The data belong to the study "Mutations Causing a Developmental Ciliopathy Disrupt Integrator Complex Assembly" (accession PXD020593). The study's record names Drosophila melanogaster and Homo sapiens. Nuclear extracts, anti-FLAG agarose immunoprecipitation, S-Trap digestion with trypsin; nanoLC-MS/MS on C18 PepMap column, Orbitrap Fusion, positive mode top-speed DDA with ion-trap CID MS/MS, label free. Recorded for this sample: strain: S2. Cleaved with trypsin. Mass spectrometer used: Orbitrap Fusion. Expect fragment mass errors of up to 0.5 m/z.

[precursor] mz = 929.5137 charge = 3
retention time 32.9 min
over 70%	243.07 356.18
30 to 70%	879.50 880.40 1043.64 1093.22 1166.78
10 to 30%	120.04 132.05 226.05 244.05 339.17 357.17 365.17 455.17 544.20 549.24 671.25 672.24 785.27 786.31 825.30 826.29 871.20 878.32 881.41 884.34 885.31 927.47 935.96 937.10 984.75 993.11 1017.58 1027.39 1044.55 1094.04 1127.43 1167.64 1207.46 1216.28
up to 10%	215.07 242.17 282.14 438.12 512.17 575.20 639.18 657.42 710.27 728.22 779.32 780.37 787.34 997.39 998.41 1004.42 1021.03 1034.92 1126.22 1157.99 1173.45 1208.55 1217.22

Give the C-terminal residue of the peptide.
K, that is, lysine.

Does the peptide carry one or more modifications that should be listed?
No modifications to list.

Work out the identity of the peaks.
243.07,b2
356.18,b3
879.50,y15++
1166.78,y20++
1043.64,y18++
1093.22,y19++
1216.28,y21++
339.17,b3-NH3
226.05,b2-NH3
455.17,b4
935.96,y16++
993.11,y17++
357.17,b3 M+1
365.17,y3
549.24,y5
120.04,immonium F
1004.42,y9 or b17-H2O++
438.12,b4-NH3
215.07,a2

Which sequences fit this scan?
NQIVFVTNLPNEYLHKDLVALFAK - 99%

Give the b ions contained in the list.
b2, b3 and b4.

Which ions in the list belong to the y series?
y3, y5, y15, y16, y17, y18, y19, y20 and y21.